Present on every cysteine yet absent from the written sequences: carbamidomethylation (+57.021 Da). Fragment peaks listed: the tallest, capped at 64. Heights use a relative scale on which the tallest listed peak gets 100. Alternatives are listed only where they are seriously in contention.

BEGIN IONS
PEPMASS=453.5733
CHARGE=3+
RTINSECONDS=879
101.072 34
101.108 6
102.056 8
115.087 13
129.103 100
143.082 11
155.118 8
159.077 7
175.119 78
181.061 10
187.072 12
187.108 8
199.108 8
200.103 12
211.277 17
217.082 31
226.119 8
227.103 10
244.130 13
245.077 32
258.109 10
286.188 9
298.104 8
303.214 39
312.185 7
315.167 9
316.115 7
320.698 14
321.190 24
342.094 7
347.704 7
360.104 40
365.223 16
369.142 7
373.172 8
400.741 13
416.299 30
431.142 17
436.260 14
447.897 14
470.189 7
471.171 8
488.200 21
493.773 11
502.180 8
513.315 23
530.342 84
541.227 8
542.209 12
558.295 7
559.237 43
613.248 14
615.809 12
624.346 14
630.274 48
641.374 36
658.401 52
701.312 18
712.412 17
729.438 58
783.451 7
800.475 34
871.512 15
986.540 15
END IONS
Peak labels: 101.072 [imm Q] | 101.108 [a1] | 102.056 [imm E] | 115.087 [int. AA-CO] | 143.082 [int. AA] | 159.077 [int. DA-CO] | 175.119 [y1] | 187.072 [int. DA] | 200.103 [int. AQ] | 217.082 [int. DE-CO] | 226.119 [b2-H2O] | 227.103 [b2-NH3] | 244.130 [b2] | 245.077 [int. DE] | 258.109 [int. DAA] | 286.188 [y2-NH3] | 298.104 [int. EDA-H2O] | 303.214 [y2] | 316.115 [int. EDA] | 321.190 [y5-NH3++] | 342.094 [int. DED-H2O] | 360.104 [int. DED] | 365.223 [y6++] | 373.172 [b3] | 400.741 [y7++] | 416.299 [y3] | 431.142 [int. DEDA] | 436.260 [y8++] | 447.897 [p-NH3+++] | 470.189 [b4-H2O] | 471.171 [b4-NH3] | 488.200 [b4] | 493.773 [y9++] | 513.315 [y4-NH3] | 530.342 [y4] | 541.227 [b5-H2O] | 542.209 [b5-NH3] | 558.295 [y10++] | 559.237 [b5] | 613.248 [b6-NH3] | 615.809 [y11++] | 630.274 [b6] | 641.374 [y5-NH3] | 658.401 [y5] | 701.312 [b7] | 712.412 [y6-NH3] | 729.438 [y6] | 783.451 [y7-NH3] | 800.475 [y7] | 871.512 [y8] | 986.540 [y9]
Candidate peptides:
1. KDEDAAAQNIKR - firm
Mods: none | Chemical formula: C55H95N19O21 | Precursor mass error: +2.3 ppm | Share of listed intensity explained: 83% | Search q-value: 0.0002 | Order taken from the database: none

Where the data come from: The material is from Macrostomum lignano. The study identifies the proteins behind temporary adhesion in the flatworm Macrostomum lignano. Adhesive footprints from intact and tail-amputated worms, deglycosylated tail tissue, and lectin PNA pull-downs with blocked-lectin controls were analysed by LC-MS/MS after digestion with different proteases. The sample: strain: DV1; material: tail tissue; extract: deglycosylated. Proteins were cut into peptides with Lys-N. Fragmentation: HCD; instrument: Q Exactive.